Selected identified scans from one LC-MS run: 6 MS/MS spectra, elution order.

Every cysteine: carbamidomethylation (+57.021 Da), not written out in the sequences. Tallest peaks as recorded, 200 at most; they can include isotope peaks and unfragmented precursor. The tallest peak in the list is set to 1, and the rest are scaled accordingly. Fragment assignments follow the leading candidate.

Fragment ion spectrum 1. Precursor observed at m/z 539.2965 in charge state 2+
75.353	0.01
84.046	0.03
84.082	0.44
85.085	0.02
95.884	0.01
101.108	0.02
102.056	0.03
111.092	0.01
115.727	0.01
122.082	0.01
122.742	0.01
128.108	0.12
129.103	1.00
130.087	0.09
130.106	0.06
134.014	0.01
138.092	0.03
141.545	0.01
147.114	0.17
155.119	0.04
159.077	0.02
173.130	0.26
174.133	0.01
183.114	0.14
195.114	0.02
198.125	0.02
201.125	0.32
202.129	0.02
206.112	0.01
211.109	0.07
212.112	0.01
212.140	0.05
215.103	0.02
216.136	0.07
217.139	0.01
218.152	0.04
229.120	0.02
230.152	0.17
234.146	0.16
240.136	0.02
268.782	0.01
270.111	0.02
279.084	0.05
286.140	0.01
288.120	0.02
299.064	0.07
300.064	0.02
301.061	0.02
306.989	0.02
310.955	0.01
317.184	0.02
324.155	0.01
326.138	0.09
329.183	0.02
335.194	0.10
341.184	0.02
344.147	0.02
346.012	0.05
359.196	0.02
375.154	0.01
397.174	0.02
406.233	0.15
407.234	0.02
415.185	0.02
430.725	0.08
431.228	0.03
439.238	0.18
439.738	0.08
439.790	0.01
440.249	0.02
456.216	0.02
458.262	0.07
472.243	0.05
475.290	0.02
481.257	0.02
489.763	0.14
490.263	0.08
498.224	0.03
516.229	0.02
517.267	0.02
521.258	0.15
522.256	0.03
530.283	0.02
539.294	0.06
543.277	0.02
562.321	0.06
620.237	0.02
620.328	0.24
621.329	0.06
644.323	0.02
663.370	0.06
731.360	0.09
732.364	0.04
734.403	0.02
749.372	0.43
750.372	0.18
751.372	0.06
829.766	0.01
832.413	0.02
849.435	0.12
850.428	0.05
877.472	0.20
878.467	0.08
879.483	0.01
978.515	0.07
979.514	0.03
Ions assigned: 147.114 [y1], 234.146 [y2], 335.194 [y3], 406.233 [y4], 521.258 [y5], 620.328 [y6], 749.372 [y7], 877.472 [y8], 439.238 [y8(2+)], 978.515 [y9], 489.763 [y9(2+)], 201.125 [b2], 458.262 [b4], 129.103 [y1-H2O], 130.087 [y1-NH3], 216.136 [y2-H2O], 317.184 [y3-H2O], 731.360 [y7-H2O], 430.725 [y8-NH3(2+)], 183.114 [b2-H2O], 440.249 [b4-H2O], 173.130 [a2], 539.294 [p(2+)], 211.109 [int. EV-H2O], 212.140 [int. TK-H2O], 215.103 [int. VD], 229.120 [int. EV], 230.152 [int. TK], 270.111 [int. DAT-H2O], 286.140 [int. VDA], 288.120 [int. DAT], 326.138 [int. EVD-H2O], 341.184 [int. TKE-H2O], 344.147 [int. EVD], 359.196 [int. TKE], 375.154 [int. DATS], 415.185 [int. EVDA], 472.243 [int. KEVD], 84.046 [imm(E-H2O)], 84.082 [imm(K-NH3)], 101.108 [imm(K)], 102.056 [imm(E)], 85.085 [imm(K-NH3) isotope], 130.106 [y1-H2O isotope], 174.133 [a2 isotope], 202.129 [b2 isotope], 212.112 [int. EV-H2O isotope], 217.139 [y2-H2O isotope], 407.234 [y4 isotope], 431.228 [y8-NH3(2+) isotope], 439.738 [y8(2+) isotope], 490.263 [y9(2+) isotope], 621.329 [y6 isotope], 732.364 [y7-H2O isotope], 750.372 [y7 isotope], 751.372 [y7 2nd isotope], 979.514 [y9 isotope]
Sequences that fit:
1. VTKEVDATSK (confident, 99%)

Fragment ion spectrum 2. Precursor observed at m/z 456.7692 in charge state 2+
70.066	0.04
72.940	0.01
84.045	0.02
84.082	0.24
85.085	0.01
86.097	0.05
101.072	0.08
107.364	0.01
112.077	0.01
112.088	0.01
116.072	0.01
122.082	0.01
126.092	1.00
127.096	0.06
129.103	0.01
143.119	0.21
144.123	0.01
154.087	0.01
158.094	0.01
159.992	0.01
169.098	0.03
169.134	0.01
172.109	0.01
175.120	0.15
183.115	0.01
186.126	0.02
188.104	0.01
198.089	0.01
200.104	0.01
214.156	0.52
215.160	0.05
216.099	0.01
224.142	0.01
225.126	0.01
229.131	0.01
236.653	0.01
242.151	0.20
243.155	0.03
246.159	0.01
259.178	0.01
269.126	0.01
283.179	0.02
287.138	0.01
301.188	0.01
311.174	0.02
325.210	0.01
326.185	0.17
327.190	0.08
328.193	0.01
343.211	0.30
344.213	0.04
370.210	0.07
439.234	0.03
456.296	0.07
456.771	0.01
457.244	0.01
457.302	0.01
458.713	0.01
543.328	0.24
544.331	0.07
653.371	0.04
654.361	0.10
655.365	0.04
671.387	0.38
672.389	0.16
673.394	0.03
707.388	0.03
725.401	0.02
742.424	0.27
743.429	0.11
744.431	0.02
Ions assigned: 175.120 [y1], 246.159 [y2], 343.211 [y3], 543.328 [y5], 671.387 [y6], 742.424 [y7], 242.151 [b2], 370.210 [b3], 158.094 [y1-NH3], 229.131 [y2-NH3], 326.185 [y3-NH3], 653.371 [y6-H2O], 654.361 [y6-NH3], 725.401 [y7-NH3], 224.142 [b2-H2O], 225.126 [b2-NH3], 439.234 [b4-H2O], 143.119 [a1], 214.156 [a2], 456.771 [p(2+)], 169.098 [int. PA], 172.109 [int. AQ-CO], 188.104 [int. QS-CO], 198.089 [int. QS-H2O], 200.104 [int. AQ], 216.099 [int. QS], 269.126 [int. AQS-H2O], 287.138 [int. AQS], 70.066 [imm(P)], 84.045 [imm(Q-NH3)], 84.082 [imm(K-NH3)], 86.097 [imm(L/I)], 101.072 [imm(Q)], 112.088 [imm(R-NH3)], 85.085 [imm(K-NH3) isotope], 144.123 [a1 isotope], 215.160 [a2 isotope], 243.155 [b2 isotope], 327.190 [y3-NH3 isotope], 328.193 [y3-NH3 2nd isotope], 344.213 [y3 isotope], 544.331 [y5 isotope], 655.365 [y6-NH3 isotope], 672.389 [y6 isotope], 673.394 [y6 2nd isotope], 743.429 [y7 isotope], 744.431 [y7 2nd isotope]
Sequences that fit:
1. (+42.01)-KAQSIPAR (confident, 99%)

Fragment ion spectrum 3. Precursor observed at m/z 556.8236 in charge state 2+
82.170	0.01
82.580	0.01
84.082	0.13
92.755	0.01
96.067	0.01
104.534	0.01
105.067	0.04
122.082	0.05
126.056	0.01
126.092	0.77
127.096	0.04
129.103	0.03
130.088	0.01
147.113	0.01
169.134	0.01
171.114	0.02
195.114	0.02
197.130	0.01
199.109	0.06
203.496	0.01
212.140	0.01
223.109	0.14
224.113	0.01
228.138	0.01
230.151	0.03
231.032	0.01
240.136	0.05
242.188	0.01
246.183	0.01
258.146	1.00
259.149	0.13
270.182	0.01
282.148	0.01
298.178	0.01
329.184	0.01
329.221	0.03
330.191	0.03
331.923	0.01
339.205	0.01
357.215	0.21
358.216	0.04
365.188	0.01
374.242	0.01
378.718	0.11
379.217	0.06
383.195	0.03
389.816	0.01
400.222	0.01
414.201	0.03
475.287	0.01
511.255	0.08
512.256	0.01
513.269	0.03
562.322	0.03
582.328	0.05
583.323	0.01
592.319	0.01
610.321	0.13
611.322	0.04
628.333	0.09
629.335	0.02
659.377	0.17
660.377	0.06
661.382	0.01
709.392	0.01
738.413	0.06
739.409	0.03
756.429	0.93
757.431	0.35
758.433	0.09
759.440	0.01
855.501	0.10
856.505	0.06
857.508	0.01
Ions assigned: 147.113 [y1], 246.183 [y2], 374.242 [y3], 475.287 [y4], 562.322 [y5], 659.377 [y6], 330.191 [y6(2+)], 756.429 [y7], 378.718 [y7(2+)], 855.501 [y8], 258.146 [b2], 357.215 [b3], 129.103 [y1-H2O], 130.088 [y1-NH3], 738.413 [y7-H2O], 240.136 [b2-H2O], 339.205 [b3-H2O], 230.151 [a2], 329.221 [a3], 169.134 [int. VP-CO], 195.114 [int. PP], 197.130 [int. VP], 282.148 [int. PPS], 329.184 [int. TQV], 383.195 [int. PPST], 414.201 [int. PSTQ], 511.255 [int. PPSTQ], 513.269 [int. PSTQV], 610.321 [int. PPSTQV], 84.082 [imm(K-NH3)], 259.149 [b2 isotope], 358.216 [b3 isotope], 379.217 [y7(2+) isotope], 512.256 [int. PPSTQ isotope], 611.322 [int. PPSTQV isotope], 660.377 [y6 isotope], 661.382 [y6 2nd isotope], 757.431 [y7 isotope], 758.433 [y7 2nd isotope], 759.440 [y7 3rd isotope], 856.505 [y8 isotope], 857.508 [y8 2nd isotope]
Sequences that fit:
1. (+42.01)-SKVPPSTQVK (confident, 99%)

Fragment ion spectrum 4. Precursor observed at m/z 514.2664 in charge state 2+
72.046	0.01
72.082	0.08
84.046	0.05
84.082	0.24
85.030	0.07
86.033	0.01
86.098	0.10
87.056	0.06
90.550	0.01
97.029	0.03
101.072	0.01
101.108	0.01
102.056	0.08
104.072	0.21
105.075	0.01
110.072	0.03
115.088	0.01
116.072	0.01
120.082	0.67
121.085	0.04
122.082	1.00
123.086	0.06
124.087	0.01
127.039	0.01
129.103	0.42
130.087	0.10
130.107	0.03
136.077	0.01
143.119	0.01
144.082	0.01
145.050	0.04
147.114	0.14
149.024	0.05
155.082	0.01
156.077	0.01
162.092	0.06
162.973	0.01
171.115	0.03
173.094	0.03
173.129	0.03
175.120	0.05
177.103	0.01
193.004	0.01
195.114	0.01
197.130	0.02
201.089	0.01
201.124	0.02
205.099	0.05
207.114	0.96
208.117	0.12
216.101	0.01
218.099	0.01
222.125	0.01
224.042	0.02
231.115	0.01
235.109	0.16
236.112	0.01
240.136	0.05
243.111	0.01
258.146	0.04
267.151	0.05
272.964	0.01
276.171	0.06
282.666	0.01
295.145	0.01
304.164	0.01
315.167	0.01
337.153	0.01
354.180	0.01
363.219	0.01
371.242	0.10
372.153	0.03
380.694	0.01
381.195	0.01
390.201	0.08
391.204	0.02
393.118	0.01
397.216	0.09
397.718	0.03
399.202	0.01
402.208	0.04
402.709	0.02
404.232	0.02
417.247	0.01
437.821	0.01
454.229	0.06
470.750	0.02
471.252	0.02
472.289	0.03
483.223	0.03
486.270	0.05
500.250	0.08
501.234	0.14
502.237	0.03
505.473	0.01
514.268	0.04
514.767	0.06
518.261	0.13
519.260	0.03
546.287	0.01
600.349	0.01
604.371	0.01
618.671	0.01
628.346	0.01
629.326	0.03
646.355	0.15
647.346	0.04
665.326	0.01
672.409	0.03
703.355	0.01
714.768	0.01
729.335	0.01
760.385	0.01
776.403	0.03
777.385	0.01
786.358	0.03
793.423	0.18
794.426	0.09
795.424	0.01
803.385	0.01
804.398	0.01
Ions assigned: 147.114 [y1], 390.201 [y3], 518.261 [y4], 646.355 [y5], 793.423 [y6], 397.216 [y6(2+)], 470.750 [y7(2+)], 235.109 [b2], 129.103 [y1-H2O], 130.087 [y1-NH3], 258.146 [y2-H2O], 500.250 [y4-H2O], 501.234 [y4-NH3], 628.346 [y5-H2O], 629.326 [y5-NH3], 315.167 [y5-NH3(2+)], 776.403 [y6-NH3], 207.114 [a2], 354.180 [a3], 514.268 [p(2+)], 243.111 [int. QN], 267.151 [int. FF-CO], 276.171 [int. FK], 295.145 [int. FF], 372.153 [int. QNE], 404.232 [int. FKQ], 84.046 [imm(E-H2O)], 84.082 [imm(K-NH3)], 87.056 [imm(N)], 101.072 [imm(Q)], 101.108 [imm(K)], 102.056 [imm(E)], 120.082 [imm(F)], 121.085 [imm(F) isotope], 130.107 [y1-H2O isotope], 208.117 [a2 isotope], 236.112 [b2 isotope], 391.204 [y3 isotope], 397.718 [y6(2+) isotope], 471.252 [y7(2+) isotope], 502.237 [y4-NH3 isotope], 519.260 [y4 isotope], 794.426 [y6 isotope], 795.424 [y6 2nd isotope]
Sequences that fit:
1. SFFKQNEK (confident, 99%)

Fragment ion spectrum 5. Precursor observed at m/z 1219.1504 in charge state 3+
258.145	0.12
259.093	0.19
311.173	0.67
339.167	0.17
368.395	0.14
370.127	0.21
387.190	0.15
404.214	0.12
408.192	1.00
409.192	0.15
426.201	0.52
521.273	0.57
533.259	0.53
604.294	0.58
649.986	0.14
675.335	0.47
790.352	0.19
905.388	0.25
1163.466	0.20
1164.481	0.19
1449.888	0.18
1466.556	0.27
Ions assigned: 404.214 [y3], 533.259 [y4], 604.294 [y5], 675.335 [y6], 790.352 [y7], 905.388 [y8], 1163.466 [y10], 1466.556 [y13], 339.167 [b4], 426.201 [b5], 258.145 [y2-H2O], 387.190 [y3-NH3], 408.192 [b5-H2O], 521.273 [b6-H2O], 311.173 [a4], 259.093 [int. EE], 409.192 [b5-H2O isotope]
Sequences that fit:
1. (-17.03)-QGGLSLEEEEEEDANSESEGSSSEEEDDAAEQEK (probable, 90%)

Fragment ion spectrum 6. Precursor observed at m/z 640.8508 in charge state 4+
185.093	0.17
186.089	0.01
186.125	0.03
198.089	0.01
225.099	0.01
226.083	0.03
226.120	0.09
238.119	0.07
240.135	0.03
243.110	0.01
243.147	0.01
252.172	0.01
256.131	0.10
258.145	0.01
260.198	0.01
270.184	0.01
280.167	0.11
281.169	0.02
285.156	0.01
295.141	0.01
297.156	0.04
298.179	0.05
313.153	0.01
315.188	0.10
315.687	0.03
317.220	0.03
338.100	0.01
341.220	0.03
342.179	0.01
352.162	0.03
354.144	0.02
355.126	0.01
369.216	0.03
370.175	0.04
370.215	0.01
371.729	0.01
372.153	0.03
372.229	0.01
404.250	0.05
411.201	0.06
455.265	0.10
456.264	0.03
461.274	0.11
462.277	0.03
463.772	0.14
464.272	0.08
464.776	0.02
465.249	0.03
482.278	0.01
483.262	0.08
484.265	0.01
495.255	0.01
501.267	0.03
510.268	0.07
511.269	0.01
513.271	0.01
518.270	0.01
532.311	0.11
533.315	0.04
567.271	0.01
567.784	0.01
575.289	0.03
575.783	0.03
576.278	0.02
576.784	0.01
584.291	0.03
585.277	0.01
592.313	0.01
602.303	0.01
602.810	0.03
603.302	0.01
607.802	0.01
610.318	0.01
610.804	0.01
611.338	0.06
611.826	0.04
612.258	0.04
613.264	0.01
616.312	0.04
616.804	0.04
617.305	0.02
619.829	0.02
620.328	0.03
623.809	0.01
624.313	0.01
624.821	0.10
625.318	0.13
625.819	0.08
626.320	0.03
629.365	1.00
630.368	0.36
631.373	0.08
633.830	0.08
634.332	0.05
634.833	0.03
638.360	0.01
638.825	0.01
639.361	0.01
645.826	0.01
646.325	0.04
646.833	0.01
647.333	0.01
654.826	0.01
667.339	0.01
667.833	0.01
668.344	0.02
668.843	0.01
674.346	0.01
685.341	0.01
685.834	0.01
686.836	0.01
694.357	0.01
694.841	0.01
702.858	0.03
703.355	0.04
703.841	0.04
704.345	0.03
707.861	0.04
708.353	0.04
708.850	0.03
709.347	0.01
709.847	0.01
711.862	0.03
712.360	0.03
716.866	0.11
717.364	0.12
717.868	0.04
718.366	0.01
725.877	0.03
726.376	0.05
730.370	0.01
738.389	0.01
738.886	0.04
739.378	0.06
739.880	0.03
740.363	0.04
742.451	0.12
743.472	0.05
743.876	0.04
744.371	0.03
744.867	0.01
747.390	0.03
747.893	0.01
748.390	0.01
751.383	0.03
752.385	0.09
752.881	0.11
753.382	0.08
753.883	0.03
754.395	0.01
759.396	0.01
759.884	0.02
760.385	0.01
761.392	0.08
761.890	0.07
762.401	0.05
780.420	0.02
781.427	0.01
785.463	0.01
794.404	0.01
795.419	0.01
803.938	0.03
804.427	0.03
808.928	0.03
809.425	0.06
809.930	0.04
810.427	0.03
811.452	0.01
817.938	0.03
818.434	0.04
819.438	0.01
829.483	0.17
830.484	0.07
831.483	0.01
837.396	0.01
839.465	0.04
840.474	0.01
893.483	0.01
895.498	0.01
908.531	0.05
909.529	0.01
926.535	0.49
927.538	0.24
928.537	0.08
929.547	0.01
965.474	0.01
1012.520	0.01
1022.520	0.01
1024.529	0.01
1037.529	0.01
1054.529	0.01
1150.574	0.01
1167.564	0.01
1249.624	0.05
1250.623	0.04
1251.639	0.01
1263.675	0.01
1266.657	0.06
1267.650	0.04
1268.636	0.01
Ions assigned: 260.198 [y2], 317.220 [y3], 404.250 [y4], 461.274 [y5], 532.311 [y6], 629.365 [y7], 315.188 [y7(2+)], 742.451 [y8], 371.729 [y8(2+)], 829.483 [y9], 926.535 [y10], 463.772 [y10(2+)], 811.452 [y24(3+)], 243.110 [b2], 372.153 [b3], 584.291 [b10(2+)], 1266.657 [b11], 633.830 [b11(2+)], 725.877 [b13(2+)], 761.392 [b14(2+)], 817.938 [b15(2+)], 258.145 [y6-NH3(2+)], 908.531 [y10-H2O], 225.099 [b2-H2O], 226.083 [b2-NH3], 354.144 [b3-H2O], 355.126 [b3-NH3], 739.378 [b6-H2O], 740.363 [b6-NH3], 965.474 [b8-NH3], 518.270 [b9-H2O(2+)], 575.289 [b10-H2O(2+)], 575.783 [b10-NH3(2+)], 1249.624 [b11-NH3], 624.821 [b11-H2O(2+)], 625.318 [b11-NH3(2+)], 716.866 [b13-H2O(2+)], 717.364 [b13-NH3(2+)], 752.385 [b14-H2O(2+)], 752.881 [b14-NH3(2+)], 808.928 [b15-H2O(2+)], 809.425 [b15-NH3(2+)], 185.093 [int. PS], 186.089 [int. AN], 226.120 [int. PQ], 238.119 [int. PSA-H2O], 256.131 [int. PSA], 280.167 [int. LPS-H2O], 285.156 [int. ANV], 297.156 [int. PQA], 298.179 [int. LPS], 313.153 [int. PAGS], 369.216 [int. PSAL], 370.175 [int. PAGSG], 411.201 [int. PQAN], 483.262 [int. EKPQ], 510.268 [int. PQANV], 281.169 [int. LPS-H2O isotope], 315.687 [y7(2+) isotope], 372.229 [y8(2+) isotope], 462.277 [y5 isotope], 464.272 [y10(2+) isotope], 464.776 [y10(2+) 2nd isotope], 484.265 [int. EKPQ isotope], 511.269 [int. PQANV isotope], 533.315 [y6 isotope], 625.819 [b11-NH3(2+) isotope], 626.320 [b11-NH3(2+) 2nd isotope], 630.368 [y7 isotope], 631.373 [y7 2nd isotope], 634.332 [b11(2+) isotope], 634.833 [b11(2+) 2nd isotope], 717.868 [b13-NH3(2+) isotope], 718.366 [b13-NH3(2+) 2nd isotope], 726.376 [b13(2+) isotope], 753.382 [b14-NH3(2+) isotope], 753.883 [b14-NH3(2+) 2nd isotope], 761.890 [b14(2+) isotope], 809.930 [b15-NH3(2+) isotope], 810.427 [b15-NH3(2+) 2nd isotope], 818.434 [b15(2+) isotope], 830.484 [y9 isotope], 831.483 [y9 2nd isotope], 909.529 [y10-H2O isotope], 927.538 [y10 isotope], 928.537 [y10 2nd isotope], 929.547 [y10 3rd isotope], 1250.623 [b11-NH3 isotope]
Sequences that fit:
1. QNEKEKPQANVPSALPSLPAGSGLK (confident, 99%)

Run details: Organism(s): Homo sapiens. The study characterizes post-translational modifications of mammalian Bcnt/Cfdp1 protein, which shows unusual mobility on SDS-PAGE and is acetylated in vitro by CREB-binding protein. Bcnt protein acetylated in vitro and Bcnt isolated from cells (in vivo) were digested with trypsin or Asp-N and analyzed by LC-MS/MS to map phosphorylation and acetylation sites. Proteins were proteolysed with trypsin. How were the ions fragmented? By HCD.